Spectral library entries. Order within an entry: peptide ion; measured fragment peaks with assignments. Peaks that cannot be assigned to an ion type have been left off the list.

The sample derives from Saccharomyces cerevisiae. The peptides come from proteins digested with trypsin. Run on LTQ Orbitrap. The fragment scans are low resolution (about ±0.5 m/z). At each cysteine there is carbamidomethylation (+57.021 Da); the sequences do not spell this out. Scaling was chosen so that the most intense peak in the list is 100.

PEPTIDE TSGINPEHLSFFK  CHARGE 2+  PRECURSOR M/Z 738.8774
peak(528.37, 15) (y4)
peak(559.79, 18) (y9²⁺)
peak(645.04, 31) (y11²⁺)
peak(688.49, 9) (y12²⁺)
peak(730.30, 64) (p-H2O²⁺)
peak(778.52, 15) (y6)
peak(949.43, 16) (b9)
peak(1004.53, 100) (y8)
peak(1005.47, 12) (y8 iso1)
peak(1018.43, 9) (b10-H2O)
peak(1118.50, 54) (y9)
peak(1119.65, 10) (y9 iso1)
peak(1183.66, 8) (b11)
peak(1330.66, 10) (b12)
Match confidence: 0.99

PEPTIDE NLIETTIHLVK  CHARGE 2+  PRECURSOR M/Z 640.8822
peak(200.21, 8) (a2)
peak(341.35, 27) (b3 or y3-H2O)
peak(496.33, 20) (y4)
peak(527.27, 38) (y9²⁺)
peak(632.21, 54) (p-H2O²⁺)
peak(710.65, 13) (y6)
peak(811.57, 36) (y7)
peak(922.61, 21) (b8 or y8-H2O)
peak(940.57, 100) (y8)
peak(941.75, 9) (y8 iso1)
peak(1035.68, 18) (b9)
peak(1053.65, 66) (y9)
peak(1134.66, 21) (b10)
Match confidence: 0.99

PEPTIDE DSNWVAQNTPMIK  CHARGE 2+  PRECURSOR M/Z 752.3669
peak(475.17, 21) (a4)
peak(488.40, 67) (y4)
peak(503.30, 20) (b4)
peak(602.29, 39) (b5)
peak(703.28, 80) (y6)
peak(743.48, 100) (p-H2O²⁺)
peak(831.49, 24) (y7)
peak(902.52, 76) (y8)
peak(1001.57, 38) (y9)
peak(1016.54, 64) (b9)
peak(1357.52, 69) (b12)
Match confidence: 0.99

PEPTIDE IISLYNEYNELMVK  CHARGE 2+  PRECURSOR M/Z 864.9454
peak(490.18, 36) (y4)
peak(733.34, 30) (y6)
peak(751.87, 47) (y12²⁺)
peak(833.45, 51) (b7)
peak(896.52, 44) (y7)
peak(1025.56, 32) (y8)
peak(1110.54, 46) (b9)
peak(1111.68, 22) (b9 iso1)
peak(1139.51, 100) (y9)
peak(1239.44, 50) (b10)
peak(1240.64, 27) (b10 iso1)
peak(1302.53, 64) (y10)
peak(1352.60, 70) (b11)
peak(1353.62, 34) (b11 iso1)
peak(1502.68, 71) (y12)
peak(1582.84, 24) (b13)
Match confidence: 0.99